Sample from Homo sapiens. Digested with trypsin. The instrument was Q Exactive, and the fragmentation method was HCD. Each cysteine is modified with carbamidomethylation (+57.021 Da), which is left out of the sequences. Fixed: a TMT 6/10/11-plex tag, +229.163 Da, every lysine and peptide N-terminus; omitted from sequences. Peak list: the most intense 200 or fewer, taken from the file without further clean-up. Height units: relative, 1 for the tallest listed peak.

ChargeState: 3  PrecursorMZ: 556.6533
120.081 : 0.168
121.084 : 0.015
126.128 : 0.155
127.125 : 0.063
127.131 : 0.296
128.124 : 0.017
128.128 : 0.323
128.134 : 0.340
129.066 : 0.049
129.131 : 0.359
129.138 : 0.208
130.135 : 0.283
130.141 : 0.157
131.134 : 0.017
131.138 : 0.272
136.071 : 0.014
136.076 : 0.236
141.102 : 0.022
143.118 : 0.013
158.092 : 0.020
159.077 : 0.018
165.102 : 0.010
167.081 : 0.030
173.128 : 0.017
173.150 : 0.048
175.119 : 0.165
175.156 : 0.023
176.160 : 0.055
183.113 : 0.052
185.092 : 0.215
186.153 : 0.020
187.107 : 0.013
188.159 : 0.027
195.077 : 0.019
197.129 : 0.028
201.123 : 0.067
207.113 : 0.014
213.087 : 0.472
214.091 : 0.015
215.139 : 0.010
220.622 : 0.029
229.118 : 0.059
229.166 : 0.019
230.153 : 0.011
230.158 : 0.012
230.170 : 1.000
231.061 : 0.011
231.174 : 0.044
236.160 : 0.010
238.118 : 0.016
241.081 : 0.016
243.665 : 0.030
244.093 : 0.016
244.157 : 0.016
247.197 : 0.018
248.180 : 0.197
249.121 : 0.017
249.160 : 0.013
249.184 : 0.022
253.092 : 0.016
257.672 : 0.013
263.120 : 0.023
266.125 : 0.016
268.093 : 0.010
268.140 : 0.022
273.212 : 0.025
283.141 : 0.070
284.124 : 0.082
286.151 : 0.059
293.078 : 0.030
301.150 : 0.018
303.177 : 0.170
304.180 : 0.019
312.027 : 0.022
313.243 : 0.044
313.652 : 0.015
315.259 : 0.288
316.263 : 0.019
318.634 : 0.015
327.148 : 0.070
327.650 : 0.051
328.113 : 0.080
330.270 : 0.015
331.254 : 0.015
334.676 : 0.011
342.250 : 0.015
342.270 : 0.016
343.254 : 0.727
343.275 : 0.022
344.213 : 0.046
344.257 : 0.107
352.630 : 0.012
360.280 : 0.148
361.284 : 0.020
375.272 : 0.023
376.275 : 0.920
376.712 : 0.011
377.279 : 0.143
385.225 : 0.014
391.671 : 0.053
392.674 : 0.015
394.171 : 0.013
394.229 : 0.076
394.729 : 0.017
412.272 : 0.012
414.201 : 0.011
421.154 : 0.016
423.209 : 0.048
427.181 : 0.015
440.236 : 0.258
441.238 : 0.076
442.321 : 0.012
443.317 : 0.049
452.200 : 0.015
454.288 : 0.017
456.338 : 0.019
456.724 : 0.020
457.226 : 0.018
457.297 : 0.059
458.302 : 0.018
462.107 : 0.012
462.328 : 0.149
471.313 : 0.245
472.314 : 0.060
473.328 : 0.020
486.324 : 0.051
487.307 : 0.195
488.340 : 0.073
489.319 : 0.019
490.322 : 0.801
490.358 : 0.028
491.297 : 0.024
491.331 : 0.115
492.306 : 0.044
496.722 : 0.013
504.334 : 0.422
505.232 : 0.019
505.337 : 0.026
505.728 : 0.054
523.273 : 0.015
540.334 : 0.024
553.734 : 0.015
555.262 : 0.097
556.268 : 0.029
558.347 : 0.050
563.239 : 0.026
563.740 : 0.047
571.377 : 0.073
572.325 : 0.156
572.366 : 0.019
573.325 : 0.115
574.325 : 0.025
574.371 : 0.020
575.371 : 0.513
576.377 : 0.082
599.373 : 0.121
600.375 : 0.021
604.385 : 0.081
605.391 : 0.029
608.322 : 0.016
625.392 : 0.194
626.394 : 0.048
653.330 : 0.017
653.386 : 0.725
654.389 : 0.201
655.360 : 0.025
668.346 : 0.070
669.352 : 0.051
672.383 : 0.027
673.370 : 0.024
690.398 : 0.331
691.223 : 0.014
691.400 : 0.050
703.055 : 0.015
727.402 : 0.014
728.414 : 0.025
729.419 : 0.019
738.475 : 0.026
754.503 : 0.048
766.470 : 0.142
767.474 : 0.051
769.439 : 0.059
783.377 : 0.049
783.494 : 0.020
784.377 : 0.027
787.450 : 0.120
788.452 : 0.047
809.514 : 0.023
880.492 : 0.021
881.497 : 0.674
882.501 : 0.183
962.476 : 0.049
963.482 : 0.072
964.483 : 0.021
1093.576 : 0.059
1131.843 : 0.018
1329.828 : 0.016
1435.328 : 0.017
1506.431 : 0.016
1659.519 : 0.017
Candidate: LFYLDPDAQK [99%]
Modified residues: only the fixed ones
Molecular formula: C73[13C]8H124N14[15N]2O21
Calculated monoisotopic mass: 1666.9336 Da
Cleavages seen: 9 of 9
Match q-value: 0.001
From protein: Dedicator of cytokinesis protein 9 (DOCK9, Q9BZ29)
Observed mass: 1666.938 Da
Explained peaks:
* 376.275 = y1
* 504.334 = y2
* 575.371 = y3
* 690.398 = y4
* 787.450 = y5
* 394.229 = y5 2+
* 343.254 = b1
* 490.322 = b2
* 653.386 = b3
* 766.470 = b4
* 881.497 = b5
* 1093.576 = b7
* 486.324 = y2-H2O
* 487.307 = y2-NH3
* 244.157 = y2-NH3 2+
* 558.347 = y3-NH3
* 672.383 = y4-H2O
* 673.370 = y4-NH3
* 769.439 = y5-H2O
* 385.225 = y5-H2O 2+
* 315.259 = a1
* 462.328 = a2
* 625.392 = a3
* 738.475 = a4
* 185.092 = int. DP-CO
* 201.123 = int. LD-CO
* 213.087 = int. DP
* 229.118 = int. LD
* 284.124 = int. PDA
* 328.113 = int. DPD
* 120.081 = immonium F
* 136.076 = immonium Y
* 230.170 = intact tag
* 126.128 = tag reporter
* 127.125 = tag reporter
* 127.131 = tag reporter
* 128.124 = tag reporter
* 128.128 = tag reporter
* 128.134 = tag reporter
* 129.131 = tag reporter
* 129.138 = tag reporter
* 130.135 = tag reporter
* 130.141 = tag reporter
* 131.134 = tag reporter
* 131.138 = tag reporter
* 121.084 = immonium F iso1
* 214.091 = int. DP iso1
* 231.174 = intact tag iso1
* 316.263 = a1 iso1
* 344.257 = b1 iso1
* 377.279 = y1 iso1
* 394.729 = y5 2+ iso1
* 505.337 = y2 iso1
* 576.377 = y3 iso1
* 626.394 = a3 iso1
* 654.389 = b3 iso1
* 691.400 = y4 iso1
* 767.474 = b4 iso1
* 788.452 = y5 iso1
* 882.501 = b5 iso1